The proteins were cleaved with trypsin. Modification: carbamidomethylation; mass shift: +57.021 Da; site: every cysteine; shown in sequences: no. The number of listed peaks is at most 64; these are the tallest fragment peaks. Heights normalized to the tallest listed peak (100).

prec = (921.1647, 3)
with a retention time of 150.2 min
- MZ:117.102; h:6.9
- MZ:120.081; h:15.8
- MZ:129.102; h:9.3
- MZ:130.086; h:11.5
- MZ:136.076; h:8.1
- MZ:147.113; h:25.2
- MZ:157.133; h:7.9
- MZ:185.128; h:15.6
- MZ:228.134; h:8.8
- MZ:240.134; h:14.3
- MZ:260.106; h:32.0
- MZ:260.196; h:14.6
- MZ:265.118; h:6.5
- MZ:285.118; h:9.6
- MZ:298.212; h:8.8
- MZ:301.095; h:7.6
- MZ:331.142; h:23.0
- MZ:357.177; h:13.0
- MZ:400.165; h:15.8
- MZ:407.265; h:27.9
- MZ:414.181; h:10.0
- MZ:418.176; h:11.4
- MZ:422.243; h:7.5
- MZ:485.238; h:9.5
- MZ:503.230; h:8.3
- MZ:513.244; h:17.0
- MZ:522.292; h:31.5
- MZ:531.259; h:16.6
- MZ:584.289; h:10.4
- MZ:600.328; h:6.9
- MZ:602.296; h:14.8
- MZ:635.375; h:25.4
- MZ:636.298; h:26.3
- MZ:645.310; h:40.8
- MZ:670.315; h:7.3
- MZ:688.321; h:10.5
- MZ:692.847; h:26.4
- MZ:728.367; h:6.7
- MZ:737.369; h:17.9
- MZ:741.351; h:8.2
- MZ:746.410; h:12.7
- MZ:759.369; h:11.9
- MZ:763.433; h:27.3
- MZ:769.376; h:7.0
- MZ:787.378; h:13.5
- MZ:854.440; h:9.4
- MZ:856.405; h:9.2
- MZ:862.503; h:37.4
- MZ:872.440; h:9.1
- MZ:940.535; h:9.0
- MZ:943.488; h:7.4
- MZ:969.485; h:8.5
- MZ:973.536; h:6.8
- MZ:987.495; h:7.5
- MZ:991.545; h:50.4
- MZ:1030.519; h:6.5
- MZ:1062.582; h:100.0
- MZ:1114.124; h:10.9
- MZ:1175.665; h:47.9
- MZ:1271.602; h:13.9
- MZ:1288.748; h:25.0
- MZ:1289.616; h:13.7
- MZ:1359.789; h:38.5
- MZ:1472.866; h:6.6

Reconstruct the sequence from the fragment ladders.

For precursor m/z 921.1647 and charge 3+: neutral mass 2760.472 Da.

Stepping through the y ions from the C-terminus, beginning from water plus a proton (19.018):
y1 147.113: +128.095 = K
y2 260.196: +113.083 = L/I
y3 407.265: +147.069 = F
y4 522.292: +115.027 = D
y5 635.375: +113.083 = L/I
y6 763.433: +128.058 = Q
y7 862.503: +99.070 = V
y8 991.545: +129.042 = E
y9 1062.582: +71.037 = A
y10 1175.665: +113.083 = L/I
y11 1288.748: +113.083 = L/I
y12 1359.789: +71.041 = A
y13 1472.866: +113.077 = L/I
What remains between the final y ion and the whole peptide (MH+)? 1288.61 = a gap, not read here

The b-ion series, read from the N-terminus, with a start of 1.007 (one proton):
b2 260.106: +259.099 = a gap that fits C(+57.02) + V, or M + Q (order open)
b3 331.142: +71.036 = A
b4 418.176: +87.034 = S
b5 531.259: +113.083 = L/I
b6 602.296: +71.037 = A
b8 787.378: +185.082 = a gap that fits A + N, or G + Q (order open)
b10 987.495: +200.117 = a gap that fits L/I + S, or T + V (order open)
b ion 1289.616: +302.121 = a gap, not read here

Together the steps give [gap 259.099]ASLA[gap 185.082][gap 200.117][gap 302.121]LALLAEVQLDFLK, with each open stretch written as its mass. Mass does not tell L from I, so L stands for either.

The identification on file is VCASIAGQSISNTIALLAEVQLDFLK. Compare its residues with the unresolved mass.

The gap of 259.099 is VC[Carbamidomethyl], calculated 259.099.
The gap of 185.082 is GQ, calculated 185.080.
The gap of 200.117 is SI, calculated 200.116.
The gap of 302.121 is SNT, calculated 302.123.
Peptide mass: 2760.473 Da (calculated).

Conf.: 0.99
Peak assignments: 147.113 is y(1) | 260.196 is y(2) | 407.265 is y(3) | 522.292 is y(4) | 635.375 is y(5) | 763.433 is y(6) | 862.503 is y(7) | 991.545 is y(8) | 1062.582 is y(9) | 1175.665 is y(10) | 1288.748 is y(11) | 1359.789 is y(12) | 1472.866 is y(13) | 260.106 is b(2) | 331.142 is b(3) | 418.176 is b(4) | 531.259 is b(5) | 602.296 is b(6) | 787.378 is b(8) | 987.495 is b(10) | 1289.616 is b(13) | 129.102 is y(1)-H2O | 130.086 is y(1)-NH3 | 746.410 is y(6)-NH3 | 973.536 is y(8)-H2O | 400.165 is b(4)-H2O | 513.244 is b(5)-H2O | 584.289 is b(6)-H2O | 856.405 is b(9)-H2O | 969.485 is b(10)-H2O | 1271.602 is b(13)-H2O | 157.133 is int. IA-CO | 185.128 is int. IA | 228.134 is int. VQ | 298.212 is int. IAL | 357.177 is int. EVQ | 120.081 is F immonium